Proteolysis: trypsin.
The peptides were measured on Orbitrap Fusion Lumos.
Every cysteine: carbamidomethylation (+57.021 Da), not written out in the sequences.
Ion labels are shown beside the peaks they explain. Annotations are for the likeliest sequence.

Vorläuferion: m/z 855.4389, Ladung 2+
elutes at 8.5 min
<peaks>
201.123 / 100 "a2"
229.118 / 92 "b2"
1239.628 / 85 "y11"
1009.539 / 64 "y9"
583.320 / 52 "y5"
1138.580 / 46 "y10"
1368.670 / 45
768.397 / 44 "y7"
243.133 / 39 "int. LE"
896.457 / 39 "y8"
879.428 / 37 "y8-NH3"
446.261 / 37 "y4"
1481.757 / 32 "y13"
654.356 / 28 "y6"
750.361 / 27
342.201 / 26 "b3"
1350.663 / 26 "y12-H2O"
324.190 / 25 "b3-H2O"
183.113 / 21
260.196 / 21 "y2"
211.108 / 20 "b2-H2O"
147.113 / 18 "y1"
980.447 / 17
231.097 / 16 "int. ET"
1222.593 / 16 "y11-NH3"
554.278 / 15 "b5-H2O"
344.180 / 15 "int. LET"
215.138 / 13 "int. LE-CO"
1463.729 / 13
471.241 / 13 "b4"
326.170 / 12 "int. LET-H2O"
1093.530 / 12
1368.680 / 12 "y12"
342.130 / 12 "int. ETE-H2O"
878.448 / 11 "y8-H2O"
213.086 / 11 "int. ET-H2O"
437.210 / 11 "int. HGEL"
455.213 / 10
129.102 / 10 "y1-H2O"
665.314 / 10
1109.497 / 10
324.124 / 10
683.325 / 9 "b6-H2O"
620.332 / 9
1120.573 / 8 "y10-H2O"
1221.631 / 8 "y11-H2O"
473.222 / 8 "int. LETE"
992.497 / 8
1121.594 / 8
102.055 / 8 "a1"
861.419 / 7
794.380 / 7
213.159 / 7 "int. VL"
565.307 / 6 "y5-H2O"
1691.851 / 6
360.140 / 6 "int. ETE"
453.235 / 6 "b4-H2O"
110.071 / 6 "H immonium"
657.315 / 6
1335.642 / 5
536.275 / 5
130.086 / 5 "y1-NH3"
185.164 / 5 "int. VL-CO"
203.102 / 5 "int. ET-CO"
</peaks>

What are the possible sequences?
EVLETELQNAHGELK (near certain, 99%)

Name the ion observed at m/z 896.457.
Identity of m/z 896.457: y8 - the last 8 residues (QNAHGELK), charge 1+.

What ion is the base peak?
You are looking at a2 at m/z 201.123, which corresponds to the first 2 residues (EV), charge 1+, minus CO.

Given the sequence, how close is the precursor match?
Theory gives m/z 855.4389; the error is then 0.0 ppm.